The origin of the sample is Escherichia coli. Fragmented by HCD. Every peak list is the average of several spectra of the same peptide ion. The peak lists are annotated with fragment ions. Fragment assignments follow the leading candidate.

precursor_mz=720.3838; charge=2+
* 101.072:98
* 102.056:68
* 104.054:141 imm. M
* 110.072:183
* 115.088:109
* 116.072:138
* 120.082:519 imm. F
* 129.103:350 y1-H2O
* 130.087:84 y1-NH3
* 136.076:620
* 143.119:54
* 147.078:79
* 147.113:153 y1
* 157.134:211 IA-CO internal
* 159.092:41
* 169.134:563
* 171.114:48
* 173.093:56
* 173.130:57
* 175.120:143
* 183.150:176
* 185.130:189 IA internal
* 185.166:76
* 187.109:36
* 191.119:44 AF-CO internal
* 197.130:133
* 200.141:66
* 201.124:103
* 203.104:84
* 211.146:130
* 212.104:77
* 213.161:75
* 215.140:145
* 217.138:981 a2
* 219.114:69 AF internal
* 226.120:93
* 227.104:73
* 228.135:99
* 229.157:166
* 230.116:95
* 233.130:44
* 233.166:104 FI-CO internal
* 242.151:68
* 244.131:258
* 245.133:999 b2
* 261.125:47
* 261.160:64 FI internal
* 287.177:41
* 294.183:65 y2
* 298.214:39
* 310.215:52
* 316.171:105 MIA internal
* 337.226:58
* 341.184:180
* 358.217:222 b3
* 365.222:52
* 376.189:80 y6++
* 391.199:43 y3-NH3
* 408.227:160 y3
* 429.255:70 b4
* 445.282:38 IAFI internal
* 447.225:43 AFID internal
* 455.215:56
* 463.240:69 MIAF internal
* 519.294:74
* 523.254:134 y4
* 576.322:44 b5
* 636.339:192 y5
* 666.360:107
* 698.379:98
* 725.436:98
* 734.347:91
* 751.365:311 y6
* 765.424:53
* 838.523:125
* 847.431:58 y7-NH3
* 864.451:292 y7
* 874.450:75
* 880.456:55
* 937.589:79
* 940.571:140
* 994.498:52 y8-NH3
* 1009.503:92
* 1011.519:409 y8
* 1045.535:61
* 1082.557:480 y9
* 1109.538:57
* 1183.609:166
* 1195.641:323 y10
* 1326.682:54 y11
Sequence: IMIAFIDLDNFK (99%)
Molecular formula: C68H106N14O18S
Intensity explained: 54%
Cleavages seen: 11 of 11
Protein match: Diguanylate cyclase DgcP (dgcP, P76245)
Protein's organism: Escherichia coli